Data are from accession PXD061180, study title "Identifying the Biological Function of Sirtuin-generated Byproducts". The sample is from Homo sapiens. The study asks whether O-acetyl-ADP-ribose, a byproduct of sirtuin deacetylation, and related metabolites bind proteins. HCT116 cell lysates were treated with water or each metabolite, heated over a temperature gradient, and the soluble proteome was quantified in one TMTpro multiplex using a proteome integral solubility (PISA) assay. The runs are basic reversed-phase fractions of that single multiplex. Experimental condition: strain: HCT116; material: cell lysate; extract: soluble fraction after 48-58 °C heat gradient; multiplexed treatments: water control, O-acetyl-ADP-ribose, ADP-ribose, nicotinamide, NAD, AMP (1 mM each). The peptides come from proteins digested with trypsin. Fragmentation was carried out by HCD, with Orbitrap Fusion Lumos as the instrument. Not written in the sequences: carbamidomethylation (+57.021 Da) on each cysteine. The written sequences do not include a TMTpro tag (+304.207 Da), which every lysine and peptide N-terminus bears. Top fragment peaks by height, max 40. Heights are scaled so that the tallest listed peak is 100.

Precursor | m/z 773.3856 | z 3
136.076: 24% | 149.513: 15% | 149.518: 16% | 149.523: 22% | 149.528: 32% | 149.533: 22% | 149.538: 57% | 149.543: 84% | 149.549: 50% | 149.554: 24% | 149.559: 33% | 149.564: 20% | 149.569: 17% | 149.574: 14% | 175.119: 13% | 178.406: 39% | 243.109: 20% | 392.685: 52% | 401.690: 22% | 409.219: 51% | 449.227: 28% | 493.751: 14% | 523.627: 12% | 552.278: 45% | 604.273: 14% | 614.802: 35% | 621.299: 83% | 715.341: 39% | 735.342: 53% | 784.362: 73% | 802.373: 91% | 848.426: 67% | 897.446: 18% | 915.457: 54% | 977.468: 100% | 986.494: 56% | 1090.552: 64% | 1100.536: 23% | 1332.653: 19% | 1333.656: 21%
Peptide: SCYSLANQLELNPDFSR
Estimated confidence: 99%
Mods: only the fixed ones | Formula: C94[13C]7H157N25[15N]2O33S | Mass error: +0.7 ppm | Share of listed intensity explained: 60% | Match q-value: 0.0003 | From protein: Glycogen debranching enzyme (AGL, P35573) | Location: 171-187 | Neutral mass: 2317.135 Da
Assignments:
175.119	y1
409.219	y3
621.299	y5
735.342	y6
848.426	y7
977.468	y8
1090.552	y9
1332.653	y11
552.278	b2
715.341	b3
802.373	b4
915.457	b5
986.494	b6
1100.536	b7
604.273	y5-NH3
784.362	b4-H2O
897.446	b5-H2O
243.109	int. NQ
136.076	imm. Y
1333.656	y11 iso1